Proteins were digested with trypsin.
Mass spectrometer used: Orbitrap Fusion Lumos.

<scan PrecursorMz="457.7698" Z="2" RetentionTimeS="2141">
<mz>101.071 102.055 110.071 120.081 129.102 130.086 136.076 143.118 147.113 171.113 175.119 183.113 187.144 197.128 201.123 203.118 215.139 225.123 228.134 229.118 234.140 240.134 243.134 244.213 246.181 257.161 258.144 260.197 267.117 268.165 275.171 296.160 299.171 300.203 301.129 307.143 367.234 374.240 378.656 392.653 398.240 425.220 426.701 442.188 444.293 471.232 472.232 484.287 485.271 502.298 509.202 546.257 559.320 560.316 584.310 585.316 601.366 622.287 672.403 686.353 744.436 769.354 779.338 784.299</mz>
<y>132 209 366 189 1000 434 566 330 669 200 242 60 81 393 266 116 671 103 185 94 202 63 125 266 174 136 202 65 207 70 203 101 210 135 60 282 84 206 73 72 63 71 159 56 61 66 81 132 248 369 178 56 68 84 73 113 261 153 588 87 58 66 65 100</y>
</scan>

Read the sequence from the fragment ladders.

The precursor appears at m/z 457.7698 with charge 2+; its neutral mass is 913.525 Da.

The y-ion series, read from the C-terminus, with a start of 19.018 (water plus a proton):
y1 147.113: +128.095 = K
y2 275.171: +128.058 = Q
y3 374.240: +99.069 = V
y4 502.298: +128.058 = Q
y5 601.366: +99.068 = V
y6 672.403: +71.037 = A
The last y ion falls 242.13 short of MH+, which corresponds to a gap (could be E + L/I, or K + N, in either order)

The steps fix [242.13 Da]AVQVQK, where a mass stands for residues that they leave open.

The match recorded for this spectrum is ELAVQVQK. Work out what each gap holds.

242.13 Da is EL, whose residues add up to 242.127.
The whole peptide comes to 913.523 Da, against 913.525 measured.

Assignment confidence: 99%
Ions assigned: 147.113 y1 | 275.171 y2 | 374.240 y3 | 502.298 y4 | 601.366 y5 | 672.403 y6 | 243.134 b2 | 129.102 y1-H2O | 130.086 y1-NH3 | 257.161 y2-H2O | 258.144 y2-NH3 | 484.287 y4-H2O | 485.271 y4-NH3 | 225.123 b2-H2O | 296.160 b3-H2O | 102.055 a1 | 215.139 a2 | 299.171 internal AVQ | 398.240 internal AVQV | 101.071 Q immonium